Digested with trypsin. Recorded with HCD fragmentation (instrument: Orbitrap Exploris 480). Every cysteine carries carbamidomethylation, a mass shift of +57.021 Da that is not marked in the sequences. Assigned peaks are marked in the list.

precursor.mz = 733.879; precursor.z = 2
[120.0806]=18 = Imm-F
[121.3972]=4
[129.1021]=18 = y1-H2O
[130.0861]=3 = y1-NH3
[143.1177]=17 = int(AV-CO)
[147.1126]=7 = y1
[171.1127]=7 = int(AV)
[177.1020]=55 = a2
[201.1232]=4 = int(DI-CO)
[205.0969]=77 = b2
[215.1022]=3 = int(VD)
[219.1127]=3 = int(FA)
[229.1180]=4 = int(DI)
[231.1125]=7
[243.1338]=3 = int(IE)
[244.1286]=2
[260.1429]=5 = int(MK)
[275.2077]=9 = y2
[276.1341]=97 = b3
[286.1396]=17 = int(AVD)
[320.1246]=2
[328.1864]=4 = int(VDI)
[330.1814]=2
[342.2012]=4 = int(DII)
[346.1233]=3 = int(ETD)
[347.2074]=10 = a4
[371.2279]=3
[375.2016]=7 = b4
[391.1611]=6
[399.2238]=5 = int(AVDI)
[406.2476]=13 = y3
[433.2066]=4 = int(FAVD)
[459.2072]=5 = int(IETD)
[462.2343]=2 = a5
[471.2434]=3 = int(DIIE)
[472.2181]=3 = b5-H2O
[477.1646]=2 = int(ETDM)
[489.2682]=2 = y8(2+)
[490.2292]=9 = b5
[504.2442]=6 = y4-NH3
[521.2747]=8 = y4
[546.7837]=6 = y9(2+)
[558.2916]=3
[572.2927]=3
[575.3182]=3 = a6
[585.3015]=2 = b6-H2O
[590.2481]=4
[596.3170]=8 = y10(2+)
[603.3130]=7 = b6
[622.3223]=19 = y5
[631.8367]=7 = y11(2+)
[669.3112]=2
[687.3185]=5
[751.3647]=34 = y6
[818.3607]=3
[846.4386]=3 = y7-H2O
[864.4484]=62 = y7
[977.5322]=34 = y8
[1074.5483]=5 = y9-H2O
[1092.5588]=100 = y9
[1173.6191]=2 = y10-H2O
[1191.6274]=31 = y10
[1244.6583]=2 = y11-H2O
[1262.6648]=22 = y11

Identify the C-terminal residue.
Lysine [K].

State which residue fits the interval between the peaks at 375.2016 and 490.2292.
The spacing comes out at 115.0276. That corresponds to aspartate (D), residue mass 115.0269.

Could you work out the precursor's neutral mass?
That works out to 1465.743 Da: (m/z − 1.00728) × 2.

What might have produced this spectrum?
GFAVDIIETDMKK
Assignment confidence: secure
Alternatives: nothing close

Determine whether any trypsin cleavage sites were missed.
1 (after K12).

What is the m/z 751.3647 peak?
That peak, m/z 751.3647, is y6: the last 6 residues (ETDMKK), charge 1+.